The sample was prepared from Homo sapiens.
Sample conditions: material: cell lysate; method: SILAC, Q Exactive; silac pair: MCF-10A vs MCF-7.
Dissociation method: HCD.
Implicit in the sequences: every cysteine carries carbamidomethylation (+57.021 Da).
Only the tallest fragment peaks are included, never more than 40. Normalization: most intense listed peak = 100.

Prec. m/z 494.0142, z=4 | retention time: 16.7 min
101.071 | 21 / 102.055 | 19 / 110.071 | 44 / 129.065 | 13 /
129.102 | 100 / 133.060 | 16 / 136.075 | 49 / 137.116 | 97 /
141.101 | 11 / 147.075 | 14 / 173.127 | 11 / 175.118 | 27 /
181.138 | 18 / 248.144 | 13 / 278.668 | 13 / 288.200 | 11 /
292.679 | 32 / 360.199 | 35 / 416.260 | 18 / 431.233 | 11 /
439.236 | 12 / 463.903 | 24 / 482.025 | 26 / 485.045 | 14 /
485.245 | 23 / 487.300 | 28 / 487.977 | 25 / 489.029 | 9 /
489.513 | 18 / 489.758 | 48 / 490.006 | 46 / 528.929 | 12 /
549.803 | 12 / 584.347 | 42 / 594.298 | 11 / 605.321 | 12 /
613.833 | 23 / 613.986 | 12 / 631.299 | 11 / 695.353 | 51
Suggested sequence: GGRGKGAYQDRDKPAQIR (90%)
Modifications: none
Mass error: -3.7 ppm
Matched intensity: 50%
Organism: Homo sapiens
Neutral mass: 1972.028 Da
Annotated peaks: y1 (175.118), y2 (288.200), y3 (416.260), y4 (487.300), y5 (584.347), y5++ (292.679), y9++ (549.803), y10++ (613.833), b12++ (631.299), b13++ (695.353), b13+++ (463.903), y10-NH3++ (605.321), b5-NH3 (439.236), b6-H2O++ (248.144), p-H2O++++ (489.513), p-NH3++++ (489.758), internal-GA (129.065), immonium Q (101.071), immonium Y (136.075), p-NH3++++ 13C (490.006)